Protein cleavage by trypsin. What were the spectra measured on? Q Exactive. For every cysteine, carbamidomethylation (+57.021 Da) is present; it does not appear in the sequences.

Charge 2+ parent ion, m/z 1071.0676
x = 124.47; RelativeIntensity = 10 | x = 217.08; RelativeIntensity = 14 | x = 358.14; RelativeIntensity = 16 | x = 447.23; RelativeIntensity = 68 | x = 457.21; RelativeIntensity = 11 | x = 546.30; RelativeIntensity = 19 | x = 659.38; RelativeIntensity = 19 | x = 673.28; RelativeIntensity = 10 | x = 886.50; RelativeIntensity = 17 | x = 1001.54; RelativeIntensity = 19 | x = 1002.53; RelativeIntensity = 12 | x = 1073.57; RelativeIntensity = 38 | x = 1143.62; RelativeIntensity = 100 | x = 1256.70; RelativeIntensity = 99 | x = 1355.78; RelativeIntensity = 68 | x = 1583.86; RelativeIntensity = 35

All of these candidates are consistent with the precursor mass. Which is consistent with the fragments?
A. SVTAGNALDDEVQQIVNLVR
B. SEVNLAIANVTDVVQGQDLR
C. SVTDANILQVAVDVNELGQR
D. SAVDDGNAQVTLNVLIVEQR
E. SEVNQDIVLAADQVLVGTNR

SEVNQDIVLAADQVLVGTNR, candidate E. Per candidate, the matched b and y ions number 0 for A, 1 for B, 0 for C, 0 for D and 11 for E.

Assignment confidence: 0.99
Annotation: 447.23: y4+, 546.30: y5+, 659.38: y6+, 886.50: y8+, 1001.54: y9+, 1143.62: y11+, 1256.70: y12+, 1355.78: y13+, 1583.86: y15+, 217.08: b2+, 673.28: b6+, 358.14: int. NQD, 457.21: int. VNQD